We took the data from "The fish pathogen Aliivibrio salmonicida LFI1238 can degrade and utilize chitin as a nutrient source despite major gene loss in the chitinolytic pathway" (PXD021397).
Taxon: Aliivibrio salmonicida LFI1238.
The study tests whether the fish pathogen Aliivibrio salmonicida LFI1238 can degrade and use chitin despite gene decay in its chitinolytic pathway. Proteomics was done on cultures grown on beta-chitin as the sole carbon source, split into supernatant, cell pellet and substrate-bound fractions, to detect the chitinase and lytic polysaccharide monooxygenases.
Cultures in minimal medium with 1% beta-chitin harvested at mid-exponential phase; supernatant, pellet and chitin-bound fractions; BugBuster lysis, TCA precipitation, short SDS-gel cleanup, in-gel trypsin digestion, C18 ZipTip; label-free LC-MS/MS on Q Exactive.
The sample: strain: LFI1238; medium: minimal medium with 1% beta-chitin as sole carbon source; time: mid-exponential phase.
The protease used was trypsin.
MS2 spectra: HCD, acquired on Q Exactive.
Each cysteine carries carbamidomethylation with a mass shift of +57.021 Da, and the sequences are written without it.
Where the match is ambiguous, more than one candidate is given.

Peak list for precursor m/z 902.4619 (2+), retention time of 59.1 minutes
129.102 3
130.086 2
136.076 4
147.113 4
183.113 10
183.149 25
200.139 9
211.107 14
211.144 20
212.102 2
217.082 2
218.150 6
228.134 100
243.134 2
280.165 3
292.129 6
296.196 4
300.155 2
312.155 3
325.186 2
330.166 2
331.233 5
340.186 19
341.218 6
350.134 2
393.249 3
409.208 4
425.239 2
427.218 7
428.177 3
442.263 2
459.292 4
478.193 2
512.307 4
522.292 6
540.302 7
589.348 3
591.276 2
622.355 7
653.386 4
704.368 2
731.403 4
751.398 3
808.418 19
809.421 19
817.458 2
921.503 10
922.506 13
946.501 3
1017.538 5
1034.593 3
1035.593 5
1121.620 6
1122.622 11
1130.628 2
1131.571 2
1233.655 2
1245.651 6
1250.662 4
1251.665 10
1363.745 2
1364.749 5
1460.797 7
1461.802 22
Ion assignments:
589.348  y5
817.458  y7
946.501  y8
1017.538  y9
1130.628  y10
1245.651  y11
217.082  b2
428.177  b4-H2O
ID: SEQTIDLAELDAVLMR - probable, 90%
PTMs: none
Monoisotopic mass: 1802.9084 Da
Precursor mass error: +0.5 ppm
Intensity explained: 5%
Backbone bonds with an ion: 7 of 15
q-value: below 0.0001
Neutral mass: 1802.909 Da
Another precursor seems to contribute: LNIPLESLIGEYQLAK (2+, m/z 901.01): y1 147.113, y2 218.150, b2 228.134, y3 331.233, b3 341.218, y4 459.292, y5 622.355, y6 751.398, y7 808.418, y8 921.503, y9 1034.593, y10 1121.620, y11 1250.662, y12 1363.745, y13 1460.797